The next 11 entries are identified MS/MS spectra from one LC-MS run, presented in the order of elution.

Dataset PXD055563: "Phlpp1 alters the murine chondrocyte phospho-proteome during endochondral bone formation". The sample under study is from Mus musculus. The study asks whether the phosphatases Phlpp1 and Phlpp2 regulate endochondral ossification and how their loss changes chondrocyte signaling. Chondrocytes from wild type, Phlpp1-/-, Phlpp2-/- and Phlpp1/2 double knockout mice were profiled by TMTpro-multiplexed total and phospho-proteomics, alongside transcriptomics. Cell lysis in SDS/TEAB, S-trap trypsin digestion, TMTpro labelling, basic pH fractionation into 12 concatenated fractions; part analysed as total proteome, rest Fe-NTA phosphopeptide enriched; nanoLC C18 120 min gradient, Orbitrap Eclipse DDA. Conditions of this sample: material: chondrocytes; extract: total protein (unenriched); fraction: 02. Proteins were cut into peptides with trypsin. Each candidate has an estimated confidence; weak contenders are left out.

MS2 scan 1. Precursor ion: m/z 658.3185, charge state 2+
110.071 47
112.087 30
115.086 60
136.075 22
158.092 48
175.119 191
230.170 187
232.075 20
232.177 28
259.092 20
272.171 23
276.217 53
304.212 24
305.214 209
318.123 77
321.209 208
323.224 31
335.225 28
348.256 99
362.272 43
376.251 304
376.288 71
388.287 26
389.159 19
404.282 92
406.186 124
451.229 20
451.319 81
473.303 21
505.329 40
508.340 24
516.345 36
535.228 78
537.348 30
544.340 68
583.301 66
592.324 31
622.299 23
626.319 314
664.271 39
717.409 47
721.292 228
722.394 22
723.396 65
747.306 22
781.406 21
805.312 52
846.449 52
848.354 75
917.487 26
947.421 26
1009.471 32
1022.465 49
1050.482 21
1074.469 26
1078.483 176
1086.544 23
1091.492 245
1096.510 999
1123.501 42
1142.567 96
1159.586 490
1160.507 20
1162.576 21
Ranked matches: {"(tmtpro)-VTM(ox)EEAC(cam)R": "high, 90%"}
Explained intensity: 28%; Bonds covered: 6 of 7; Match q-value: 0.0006; Precursor neutral mass: 1314.622 Da; Order taken from the database: A6-C7
Labelled peaks: 112.087: immonium R-NH3, 158.092: y1-NH3, 175.119: y1, 305.214: intact tag, 318.123: y2-NH3, 376.288: a1, 389.159: y3-NH3, 404.282: b1, 406.186: y3, 505.329: b2, 535.228: y4, 626.319: prec-CH4SO²⁺, 664.271: y5, 717.409: b4-CH4SO, 747.306: y6-CH4SO, 781.406: b4, 846.449: b5-CH4SO, 848.354: y7-CH4SO, 917.487: b6-CH4SO, 1123.501: b7-H2O

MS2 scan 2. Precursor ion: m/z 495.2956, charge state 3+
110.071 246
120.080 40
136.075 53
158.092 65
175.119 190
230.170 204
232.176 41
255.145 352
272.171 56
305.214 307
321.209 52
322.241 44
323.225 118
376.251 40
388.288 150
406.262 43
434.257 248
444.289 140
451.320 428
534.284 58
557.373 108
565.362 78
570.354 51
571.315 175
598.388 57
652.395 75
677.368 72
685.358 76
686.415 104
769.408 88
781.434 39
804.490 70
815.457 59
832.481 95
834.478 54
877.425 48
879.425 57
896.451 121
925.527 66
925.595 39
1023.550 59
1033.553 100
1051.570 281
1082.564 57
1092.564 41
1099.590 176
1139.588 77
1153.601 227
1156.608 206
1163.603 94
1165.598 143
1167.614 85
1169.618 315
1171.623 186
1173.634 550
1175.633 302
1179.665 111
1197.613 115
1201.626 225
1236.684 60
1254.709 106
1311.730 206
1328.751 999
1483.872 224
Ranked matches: {"(tmtpro)-RLEESNK(tmtpro)": "high, 90%"}
Explained intensity: 19%; Bonds covered: 5 of 6; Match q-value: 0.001; Precursor neutral mass: 1482.865 Da; Order taken from the database: L2-E3
Labelled peaks: 305.214: intact tag, 451.320: y1, 557.373: b2-NH3, 565.362: y2, 652.395: y3, 686.415: b3-NH3, 781.434: y4, 804.490: a4, 815.457: b4-NH3, 832.481: b4, 1023.550: y6, 1033.553: b6, 1483.872: prec

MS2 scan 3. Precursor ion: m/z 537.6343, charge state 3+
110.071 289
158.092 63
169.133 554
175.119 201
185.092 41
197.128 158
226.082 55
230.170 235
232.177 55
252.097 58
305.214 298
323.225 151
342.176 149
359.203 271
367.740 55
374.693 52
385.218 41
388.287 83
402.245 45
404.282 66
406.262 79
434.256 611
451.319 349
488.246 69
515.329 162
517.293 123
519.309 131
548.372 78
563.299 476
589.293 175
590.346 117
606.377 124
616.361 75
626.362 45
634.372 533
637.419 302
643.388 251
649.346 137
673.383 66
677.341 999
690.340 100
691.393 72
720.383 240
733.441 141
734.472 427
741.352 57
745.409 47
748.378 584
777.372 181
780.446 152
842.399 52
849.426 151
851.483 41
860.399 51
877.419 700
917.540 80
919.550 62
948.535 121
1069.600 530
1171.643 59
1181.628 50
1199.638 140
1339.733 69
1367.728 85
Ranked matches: {"(tmtpro)-EENAEPVSK(tmtpro)": "very high, 99%"}
Explained intensity: 51%; Bonds covered: 7 of 8; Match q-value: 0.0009; Precursor neutral mass: 1609.881 Da; Order taken from the database: V7-S8
Labelled peaks: 169.133: int(PV-CO), 197.128: int(PV), 305.214: intact tag, 367.740: y4²⁺, 406.262: a1, 434.256: b1, 451.319: y1, 563.299: b2, 637.419: y3, 649.346: a3, 677.341: b3, 720.383: a4, 734.472: y4, 748.378: b4, 849.426: a5, 860.399: b5-NH3, 877.419: b5
Looks chimeric with: (tmtpro)-ETVVTSTTEPSR [z=3] - 175.119: y1, 359.203: y3, 488.246: y4, 589.293: y5, 634.372: b3, 690.340: y6, 733.441: b4, 777.372: y7

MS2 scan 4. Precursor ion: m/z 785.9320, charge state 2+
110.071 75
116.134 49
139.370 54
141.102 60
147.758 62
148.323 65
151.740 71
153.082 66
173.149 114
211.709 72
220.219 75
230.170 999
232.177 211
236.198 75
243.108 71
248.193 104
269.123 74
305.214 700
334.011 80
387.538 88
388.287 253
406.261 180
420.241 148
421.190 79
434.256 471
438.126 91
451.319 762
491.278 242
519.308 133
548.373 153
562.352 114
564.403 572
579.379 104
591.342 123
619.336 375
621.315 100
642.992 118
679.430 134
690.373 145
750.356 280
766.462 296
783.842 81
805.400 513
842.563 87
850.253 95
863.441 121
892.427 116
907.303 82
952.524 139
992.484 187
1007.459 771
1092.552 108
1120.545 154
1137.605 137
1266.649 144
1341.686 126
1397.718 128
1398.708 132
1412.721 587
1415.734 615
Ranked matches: {"(tmtpro)-EGQADSDLK(tmtpro)": "very high, 99%"}
Explained intensity: 48%; Bonds covered: 8 of 8; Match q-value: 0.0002; Precursor neutral mass: 1569.849 Da; Order taken from the database: none
Labelled peaks: 305.214: intact tag, 406.261: a1, 434.256: b1, 451.319: y1, 491.278: b2, 564.403: y2, 591.342: a3, 619.336: b3, 679.430: y3, 690.373: b4, 766.462: y4, 805.400: b5, 892.427: b6, 952.524: y6, 1007.459: b7, 1092.552: a8, 1120.545: b8, 1137.605: y8

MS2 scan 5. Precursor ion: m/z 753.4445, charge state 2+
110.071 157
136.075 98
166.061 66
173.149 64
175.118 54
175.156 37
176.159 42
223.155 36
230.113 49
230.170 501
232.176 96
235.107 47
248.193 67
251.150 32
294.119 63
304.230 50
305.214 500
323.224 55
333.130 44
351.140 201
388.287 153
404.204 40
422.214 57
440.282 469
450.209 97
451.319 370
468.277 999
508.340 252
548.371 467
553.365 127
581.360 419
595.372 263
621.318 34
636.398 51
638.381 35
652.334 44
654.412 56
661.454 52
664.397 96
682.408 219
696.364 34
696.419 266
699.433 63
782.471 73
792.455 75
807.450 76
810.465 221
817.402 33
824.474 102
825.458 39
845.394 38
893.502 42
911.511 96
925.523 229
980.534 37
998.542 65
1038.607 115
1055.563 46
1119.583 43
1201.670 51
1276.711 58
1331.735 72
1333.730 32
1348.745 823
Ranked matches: {"(tmtpro)-YLTQTSGK(tmtpro)": "very high, 99%"}
Explained intensity: 58%; Bonds covered: 7 of 7; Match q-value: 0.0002; Precursor neutral mass: 1504.874 Da; Order taken from the database: none
Labelled peaks: 136.075: immonium Y, 230.113: int(TQ), 305.214: intact tag, 440.282: a1, 451.319: y1, 468.277: b1, 508.340: y2, 553.365: a2, 581.360: b2, 595.372: y3, 654.412: a3, 664.397: b3-H2O, 682.408: b3, 696.419: y4, 782.471: a4, 792.455: b4-H2O, 807.450: y5-NH3, 810.465: b4, 824.474: y5, 893.502: b5-H2O, 911.511: b5, 925.523: y6, 980.534: b6-H2O, 998.542: b6, 1038.607: y7, 1055.563: b7

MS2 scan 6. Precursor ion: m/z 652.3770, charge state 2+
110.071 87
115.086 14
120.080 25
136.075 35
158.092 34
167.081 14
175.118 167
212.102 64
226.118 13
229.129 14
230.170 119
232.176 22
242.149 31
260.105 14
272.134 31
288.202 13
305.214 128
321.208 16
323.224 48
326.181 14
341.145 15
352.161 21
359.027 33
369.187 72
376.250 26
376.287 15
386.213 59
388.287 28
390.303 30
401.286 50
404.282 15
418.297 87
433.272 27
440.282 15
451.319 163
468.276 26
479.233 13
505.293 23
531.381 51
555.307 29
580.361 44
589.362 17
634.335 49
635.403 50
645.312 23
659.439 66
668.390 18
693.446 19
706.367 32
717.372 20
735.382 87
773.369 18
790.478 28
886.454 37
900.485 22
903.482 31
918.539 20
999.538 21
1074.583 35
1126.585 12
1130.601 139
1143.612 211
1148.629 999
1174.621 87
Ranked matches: {"(tmtpro)-LIQMQPNR": "very high, 99%"}
Explained intensity: 22%; Bonds covered: 6 of 7; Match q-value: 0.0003; Precursor neutral mass: 1302.739 Da; Order taken from the database: P6-N7
Labelled peaks: 158.092: y1-NH3, 175.118: y1, 272.134: y2-NH3, 305.214: intact tag, 369.187: y3-NH3, 386.213: y3, 390.303: a1, 418.297: b1, 531.381: b2, 645.312: y5, 659.439: b3, 773.369: y6, 790.478: b4, 886.454: y7, 918.539: b5

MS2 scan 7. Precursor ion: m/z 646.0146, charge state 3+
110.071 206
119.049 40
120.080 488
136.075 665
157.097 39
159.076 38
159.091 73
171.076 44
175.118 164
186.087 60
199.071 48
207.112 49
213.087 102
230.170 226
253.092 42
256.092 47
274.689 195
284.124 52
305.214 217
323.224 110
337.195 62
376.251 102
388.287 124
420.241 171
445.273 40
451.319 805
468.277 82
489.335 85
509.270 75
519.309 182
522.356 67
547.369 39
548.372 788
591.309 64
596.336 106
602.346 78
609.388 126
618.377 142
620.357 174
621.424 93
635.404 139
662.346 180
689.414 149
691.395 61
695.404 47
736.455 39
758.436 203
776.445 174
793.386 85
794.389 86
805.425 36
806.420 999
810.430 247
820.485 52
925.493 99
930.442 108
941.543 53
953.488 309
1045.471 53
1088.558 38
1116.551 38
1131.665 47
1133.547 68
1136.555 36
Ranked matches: {"(tmtpro)-DVTADFYGQSPK(tmtpro)": "very high, 99%"}
Explained intensity: 59%; Bonds covered: 10 of 11; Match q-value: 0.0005; Precursor neutral mass: 1935.022 Da; Order taken from the database: G8-Q9
Labelled peaks: 120.080: immonium F, 136.075: immonium Y, 186.087: int(GQ), 274.689: y2²⁺, 305.214: intact tag, 420.241: b1, 451.319: y1, 519.309: b2, 548.372: y2, 602.346: b3-H2O, 618.377: y3-NH3, 620.357: b3, 635.404: y3, 691.395: b4, 806.420: b5, 820.485: y5, 925.493: a6, 953.488: b6, 1088.558: a7, 1116.551: b7
Looks chimeric with: (tmtpro)-M(ox)GPLGLDHMASSIER [z=3] - 175.118: y1, 509.270: b2, 591.309: y5, 662.346: y6, 793.386: y7, 930.442: y8, 1045.471: y9

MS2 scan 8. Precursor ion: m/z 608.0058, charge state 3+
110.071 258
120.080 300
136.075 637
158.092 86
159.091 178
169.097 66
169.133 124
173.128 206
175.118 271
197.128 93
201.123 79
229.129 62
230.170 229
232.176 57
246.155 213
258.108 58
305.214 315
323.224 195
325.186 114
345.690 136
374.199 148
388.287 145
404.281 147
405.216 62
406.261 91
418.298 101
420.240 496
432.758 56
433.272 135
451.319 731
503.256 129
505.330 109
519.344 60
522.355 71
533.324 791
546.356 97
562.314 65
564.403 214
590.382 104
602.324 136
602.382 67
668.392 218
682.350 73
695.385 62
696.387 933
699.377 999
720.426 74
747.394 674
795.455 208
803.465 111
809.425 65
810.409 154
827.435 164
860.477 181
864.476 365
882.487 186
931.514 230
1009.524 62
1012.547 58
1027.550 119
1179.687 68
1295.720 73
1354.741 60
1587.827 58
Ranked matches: {"(tmtpro)-DLYVSIQPVQEAR": "very high, 99%"}
Explained intensity: 58%; Bonds covered: 11 of 12; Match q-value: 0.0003; Precursor neutral mass: 1820.996 Da; Order taken from the database: Q10-E11
Labelled peaks: 136.075: immonium Y, 158.092: y1-NH3, 169.133: int(PV-CO), 173.128: int(SI-CO), 175.118: y1, 197.128: int(PV), 201.123: int(SI), 229.129: y2-NH3, 246.155: y2, 258.108: int(QE), 305.214: intact tag, 325.186: int(QPV), 405.216: y7-H2O²⁺, 420.240: b1, 503.256: y4, 505.330: a2, 533.324: b2, 602.324: y5, 668.392: a3, 682.350: y6-NH3, 696.387: b3, 699.377: y6, 795.455: b4, 809.425: y7-H2O, 810.409: y7-NH3, 827.435: y7, 864.476: b5-H2O, 882.487: b5, 1027.550: y9

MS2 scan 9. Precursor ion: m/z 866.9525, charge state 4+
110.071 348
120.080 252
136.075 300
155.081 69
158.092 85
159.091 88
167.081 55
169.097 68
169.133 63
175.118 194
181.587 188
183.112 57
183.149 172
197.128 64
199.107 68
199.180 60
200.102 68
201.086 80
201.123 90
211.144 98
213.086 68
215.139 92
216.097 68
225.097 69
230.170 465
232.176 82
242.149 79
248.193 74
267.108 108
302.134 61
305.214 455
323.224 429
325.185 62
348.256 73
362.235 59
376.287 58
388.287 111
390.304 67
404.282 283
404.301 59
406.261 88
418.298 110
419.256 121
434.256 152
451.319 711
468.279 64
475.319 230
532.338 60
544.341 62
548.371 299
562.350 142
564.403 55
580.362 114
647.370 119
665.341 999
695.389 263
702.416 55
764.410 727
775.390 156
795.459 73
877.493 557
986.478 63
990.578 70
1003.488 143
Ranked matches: {"(tmtpro)-GTSDVLLQAETLAEEHSELSQQVDEK(tmtpro)": "high, 90%"}
Explained intensity: 42%; Bonds covered: 8 of 25; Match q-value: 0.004; Precursor neutral mass: 3463.781 Da; Order taken from the database: T2-D4, Q8-V23
Labelled peaks: 110.071: immonium H, 302.134: int(SDV), 305.214: intact tag, 362.235: b1, 451.319: y1, 562.350: y2-H2O, 580.362: y2, 665.341: b4, 695.389: y3, 764.410: b5, 877.493: b6, 990.578: b7

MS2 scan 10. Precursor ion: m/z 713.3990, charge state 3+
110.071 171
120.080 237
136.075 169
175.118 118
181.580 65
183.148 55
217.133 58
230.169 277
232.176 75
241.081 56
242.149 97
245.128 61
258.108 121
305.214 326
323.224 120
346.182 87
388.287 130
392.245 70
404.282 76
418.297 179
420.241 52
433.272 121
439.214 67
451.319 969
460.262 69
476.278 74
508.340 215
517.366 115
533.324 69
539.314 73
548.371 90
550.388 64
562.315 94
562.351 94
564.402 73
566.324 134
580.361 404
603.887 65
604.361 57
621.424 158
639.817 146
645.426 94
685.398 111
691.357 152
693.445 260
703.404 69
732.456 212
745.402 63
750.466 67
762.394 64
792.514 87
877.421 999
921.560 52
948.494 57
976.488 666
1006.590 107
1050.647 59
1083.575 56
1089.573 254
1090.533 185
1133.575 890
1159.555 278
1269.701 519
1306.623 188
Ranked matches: {"(tmtpro)-QEEADVIQEVLEK(tmtpro)": "very high, 99%"}
Explained intensity: 41%; Bonds covered: 12 of 12; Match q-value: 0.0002; Precursor neutral mass: 2137.175 Da; Order taken from the database: none
Labelled peaks: 305.214: intact tag, 433.272: b1, 451.319: y1, 562.315: b2, 562.351: y2-H2O, 580.361: y2, 691.357: b3, 693.445: y3, 762.394: b4, 792.514: y4, 877.421: b5, 921.560: y5, 948.494: a6, 976.488: b6, 1089.573: b7

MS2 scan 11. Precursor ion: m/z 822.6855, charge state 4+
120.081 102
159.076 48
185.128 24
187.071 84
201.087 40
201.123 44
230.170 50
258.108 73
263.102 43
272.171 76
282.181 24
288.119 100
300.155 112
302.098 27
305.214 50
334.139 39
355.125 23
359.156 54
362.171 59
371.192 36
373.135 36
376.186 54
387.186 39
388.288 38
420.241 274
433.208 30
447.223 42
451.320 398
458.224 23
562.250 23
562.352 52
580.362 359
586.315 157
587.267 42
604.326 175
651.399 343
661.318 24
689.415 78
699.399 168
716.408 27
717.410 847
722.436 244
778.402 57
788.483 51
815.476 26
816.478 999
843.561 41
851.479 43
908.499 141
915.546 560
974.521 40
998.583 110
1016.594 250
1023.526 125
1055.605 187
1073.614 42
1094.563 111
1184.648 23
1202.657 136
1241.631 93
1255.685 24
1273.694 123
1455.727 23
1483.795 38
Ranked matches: {"(tmtpro)-DPSLVVTGEALDALFDVFADGEAAEK(tmtpro)": "very high, 99%"}
Explained intensity: 93%; Bonds covered: 19 of 25; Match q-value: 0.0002; Precursor neutral mass: 3286.713 Da; Order taken from the database: P2-S3, L11-F15, D16-V17
Labelled peaks: 120.081: immonium F, 159.076: int(TG), 185.128: int(AL), 187.071: int(GE), 201.087: int(EA), 201.123: int(SL), 258.108: int(GEA), 263.102: int(FD), 288.119: int(TGE), 300.155: int(ALD), 302.098: int(DGE), 305.214: intact tag, 334.139: int(FAD), 359.156: int(TGEA), 362.171: int(FDV), 371.192: int(GEAL), 373.135: int(ADGE), 376.186: int(LFD), 387.186: int(VTGE), 420.241: b1, 433.208: int(DVFA), 447.223: int(DALF), 451.320: y1, 562.352: y2-H2O, 580.362: y2, 586.315: b3-H2O, 604.326: b3, 651.399: y3, 689.415: a4, 699.399: b4-H2O, 717.410: b4, 722.436: y4, 788.483: a5, 816.478: b5, 851.479: y5, 908.499: y6, 915.546: b6, 998.583: b7-H2O, 1016.594: b7, 1023.526: y7, 1055.605: b8-H2O, 1073.614: b8, 1094.563: y8, 1184.648: b9-H2O, 1202.657: b9, 1241.631: y9, 1255.685: b10-H2O, 1273.694: b10, 1455.727: y11, 1483.795: b12-H2O